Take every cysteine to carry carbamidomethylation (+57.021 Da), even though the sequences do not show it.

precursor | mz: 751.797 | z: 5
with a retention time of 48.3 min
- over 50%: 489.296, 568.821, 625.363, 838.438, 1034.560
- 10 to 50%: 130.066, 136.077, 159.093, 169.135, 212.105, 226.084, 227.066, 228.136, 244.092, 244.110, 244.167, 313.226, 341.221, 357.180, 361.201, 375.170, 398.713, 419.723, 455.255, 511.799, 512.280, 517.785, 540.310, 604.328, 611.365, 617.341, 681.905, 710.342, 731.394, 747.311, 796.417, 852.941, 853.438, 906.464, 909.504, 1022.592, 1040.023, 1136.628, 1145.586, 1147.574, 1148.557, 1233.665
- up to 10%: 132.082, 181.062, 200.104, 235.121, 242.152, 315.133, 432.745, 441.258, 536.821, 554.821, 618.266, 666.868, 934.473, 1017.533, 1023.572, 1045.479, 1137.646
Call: KLM[Oxidation]HQAALLGGLIQDAPNYGWEVAQPVPHDWRK (prob. 99%)
Calculated monoisotopic mass: 3753.9202 Da | Bond coverage: 17 of 32 | From protein: Thioredoxin reductase 2, mitochondrial (TXNRD2, Q9NNW7) | Residues: 95-127 | Neutral mass: 3753.949 Da | Order taken from the database: K1-A7, Q14-A16, P17-N18, G20-W21, A24-Q25, P26-V27, P28-H29, W31-K33
Fragment ions:
489.296 → y3
604.328 → y4
838.438 → y6
419.723 → y6++
1034.560 → y8
517.785 → y8++
1233.665 → y10
666.868 → y11++
731.394 → y12++
852.941 → y14++
934.473 → y15++
1040.023 → y17++
796.417 → b7
398.713 → b7++
909.504 → b8
455.255 → b8++
1022.592 → b9
511.799 → b9++
540.310 → b10++
1136.628 → b11
568.821 → b11++
625.363 → b12++
681.905 → b13++
1017.533 → y8-NH3
1145.586 → y9-NH3
200.104 → QA internal
212.105 → PN internal
228.136 → LGG internal
235.121 → PH internal
242.152 → IQ internal
244.092 → QD internal
244.110 → GW internal
315.133 → QDA internal
341.221 → LLGG internal
357.180 → IQD internal
375.170 → PNY internal
747.311 → PNYGWE internal
136.077 → Y immonium
159.093 → W immonium
853.438 → y14++ isotope

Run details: Species of origin: Homo sapiens. The peptides come from proteins digested with trypsin. Precursor fragmentation: HCD.